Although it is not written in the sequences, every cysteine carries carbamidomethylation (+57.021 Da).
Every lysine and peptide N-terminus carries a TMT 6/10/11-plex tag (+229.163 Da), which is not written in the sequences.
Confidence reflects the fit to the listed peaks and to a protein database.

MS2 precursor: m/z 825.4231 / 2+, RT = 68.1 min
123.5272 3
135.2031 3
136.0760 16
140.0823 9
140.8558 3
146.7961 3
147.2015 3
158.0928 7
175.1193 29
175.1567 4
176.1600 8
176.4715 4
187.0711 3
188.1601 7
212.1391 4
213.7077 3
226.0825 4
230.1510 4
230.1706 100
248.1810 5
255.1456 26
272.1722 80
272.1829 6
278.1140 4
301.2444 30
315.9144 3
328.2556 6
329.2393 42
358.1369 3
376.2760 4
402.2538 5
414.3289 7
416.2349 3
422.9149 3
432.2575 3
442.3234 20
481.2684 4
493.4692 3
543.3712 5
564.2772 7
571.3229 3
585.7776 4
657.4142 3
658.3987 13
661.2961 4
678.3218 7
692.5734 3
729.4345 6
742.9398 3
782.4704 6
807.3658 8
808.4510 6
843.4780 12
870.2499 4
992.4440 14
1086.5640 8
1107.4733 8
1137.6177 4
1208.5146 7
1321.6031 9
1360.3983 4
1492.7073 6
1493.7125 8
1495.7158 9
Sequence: VITN(+0.98)ANENYEPR
Match probability: 99%
Next best: none found
Mods: deamidation on N4
Formula: C68[13C]4H113N18[15N]O25
Calculated mass: 1648.8260 Da
Mass error: +3.4 ppm
Intensity explained: 73%
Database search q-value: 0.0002
Neutral mass: 1648.832 Da
Order taken from the database: Y9-E10
Ions assigned: y1 = 175.1193; y2 = 272.1722; y4 = 564.2772; y5 = 678.3218; y6 = 807.3658; y8 = 992.4440; y9 = 1107.4733; y10 = 1208.5146; y11 = 1321.6031; b1 = 329.2393; b2 = 442.3234; b3 = 543.3712; b4 = 658.3987; b5 = 729.4345; b6 = 843.4780; b8 = 1086.5640; y1-NH3 = 158.0928; y2-NH3 = 255.1456; a1 = 301.2444; a2 = 414.3289; internal-N(+0.98)A = 187.0711; internal-NY = 278.1140; internal-NEN = 358.1369; immonium Y = 136.0760; tag ion = 230.1706

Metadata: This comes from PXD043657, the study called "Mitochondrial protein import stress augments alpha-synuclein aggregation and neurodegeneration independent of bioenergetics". Sample organism: Mus musculus. Experimental condition: material: spinal cord, Triton X-100 insoluble fraction; extract: 0.5% Triton X-100 insoluble fraction. Digestion enzyme: trypsin. Instrument for these spectra: Orbitrap Fusion Lumos.